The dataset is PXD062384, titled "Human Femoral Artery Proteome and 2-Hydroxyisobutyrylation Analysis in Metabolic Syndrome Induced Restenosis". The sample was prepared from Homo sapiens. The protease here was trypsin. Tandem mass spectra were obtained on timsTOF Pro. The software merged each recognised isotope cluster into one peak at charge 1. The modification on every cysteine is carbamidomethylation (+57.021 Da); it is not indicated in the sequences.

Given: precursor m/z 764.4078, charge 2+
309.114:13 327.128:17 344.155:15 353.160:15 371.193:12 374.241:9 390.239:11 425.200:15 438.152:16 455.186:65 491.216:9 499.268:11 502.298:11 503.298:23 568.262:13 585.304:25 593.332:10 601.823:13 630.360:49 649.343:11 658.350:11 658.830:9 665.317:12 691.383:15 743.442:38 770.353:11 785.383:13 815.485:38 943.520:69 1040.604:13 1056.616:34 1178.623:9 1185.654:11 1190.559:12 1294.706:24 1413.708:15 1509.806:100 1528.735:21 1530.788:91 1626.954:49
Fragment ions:
* 374.241 = y(3) +QVK
* 502.298 = y(4) +Q
* 630.360 = y(5) +Q
* 743.442 = y(6) +L
* 943.520 = y(8) +EA
* 1056.616 = y(9) +L
* 344.155 = b(3) +QSQ
* 585.304 = b(5) +QL
* 785.383 = b(7) +EA
* 1294.706 = y(11)-H2O
* 691.383 = y(12)-H2O++
* 327.128 = b(3)-NH3
* 455.186 = b(4)-NH3
* 568.262 = b(5)-NH3
* 371.193 = internal QLE
Proposed peptide: QSQQLEALQQQVK
Match probability: 0.99
Mods: none
Theoretical neutral mass: 1526.8053 Da
Backbone bonds with an ion: 7 of 12
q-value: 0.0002
Protein: Ankycorbin (RAI14, Q9P0K7)
Protein positions: 914-926